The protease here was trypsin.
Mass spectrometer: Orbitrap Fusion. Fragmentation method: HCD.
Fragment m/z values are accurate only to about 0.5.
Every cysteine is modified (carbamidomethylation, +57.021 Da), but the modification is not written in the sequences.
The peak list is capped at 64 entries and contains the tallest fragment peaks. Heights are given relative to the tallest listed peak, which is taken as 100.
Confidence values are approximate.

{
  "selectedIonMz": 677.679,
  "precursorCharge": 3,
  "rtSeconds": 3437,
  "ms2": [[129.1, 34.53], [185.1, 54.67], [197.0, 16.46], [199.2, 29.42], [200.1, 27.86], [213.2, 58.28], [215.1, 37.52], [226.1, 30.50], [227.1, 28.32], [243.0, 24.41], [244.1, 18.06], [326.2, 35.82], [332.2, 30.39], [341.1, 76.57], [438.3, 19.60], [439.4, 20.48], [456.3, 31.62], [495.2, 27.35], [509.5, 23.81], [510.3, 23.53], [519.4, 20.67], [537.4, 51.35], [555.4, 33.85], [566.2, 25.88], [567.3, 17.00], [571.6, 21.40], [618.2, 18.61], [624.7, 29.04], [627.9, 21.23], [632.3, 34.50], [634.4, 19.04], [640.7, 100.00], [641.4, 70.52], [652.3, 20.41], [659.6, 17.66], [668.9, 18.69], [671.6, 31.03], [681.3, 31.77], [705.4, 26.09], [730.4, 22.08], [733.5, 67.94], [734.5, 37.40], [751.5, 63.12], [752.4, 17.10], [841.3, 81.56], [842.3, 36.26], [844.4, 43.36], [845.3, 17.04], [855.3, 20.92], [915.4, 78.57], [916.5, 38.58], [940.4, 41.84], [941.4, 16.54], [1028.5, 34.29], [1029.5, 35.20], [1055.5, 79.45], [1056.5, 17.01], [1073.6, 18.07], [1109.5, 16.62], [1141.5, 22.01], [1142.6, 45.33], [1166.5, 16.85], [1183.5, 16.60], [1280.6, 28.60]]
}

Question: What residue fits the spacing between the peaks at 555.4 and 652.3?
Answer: Delta = 96.9; match: proline (P) (residue mass 97.1).

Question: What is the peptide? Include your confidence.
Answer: ELAKLPVPQDVCDAYGGAK, secure

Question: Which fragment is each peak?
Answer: 332.2 (y(4)), 495.2 (y(5) +Y), 566.2 (y(6) +A), 681.3 (y(7) +D), 841.3 (y(8) +C), 940.4 (y(9) +V), 1055.5 (y(10) +D), 1183.5 (y(11) +Q), 1280.6 (y(12) +P), 640.7 (y(12)++), 243.0 (b(2) +EL), 555.4 (b(5) +AKL), 652.3 (b(6) +P), 751.5 (b(7) +V), 129.1 (y(1)-H2O), 519.4 (y(10)-H2O++), 1166.5 (y(11)-NH3), 634.4 (b(6)-H2O), 1073.6 (b(10)-H2O), 215.1 (a(2)), 537.4 (b(10)-H2O++ or b(5)-H2O), 733.5 (b(13)++ or b(7)-H2O), 671.6 (precursor-H2O+++), 752.4 (b(7) isotope), 842.3 (y(8) isotope), 941.4 (y(9) isotope), 1056.5 (y(10) isotope)

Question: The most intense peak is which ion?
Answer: The peak at m/z 640.7 belongs to y(12)++, i.e. the last 12 residues (PQDVCDAYGGAK), charge 2+.

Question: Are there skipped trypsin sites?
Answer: Yes, 1; the enzyme did not cut after K4.

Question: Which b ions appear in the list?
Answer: b2, b5, b6 and b7.

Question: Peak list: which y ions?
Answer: y4, y5, y6, y7, y8, y9, y10, y11 and y12.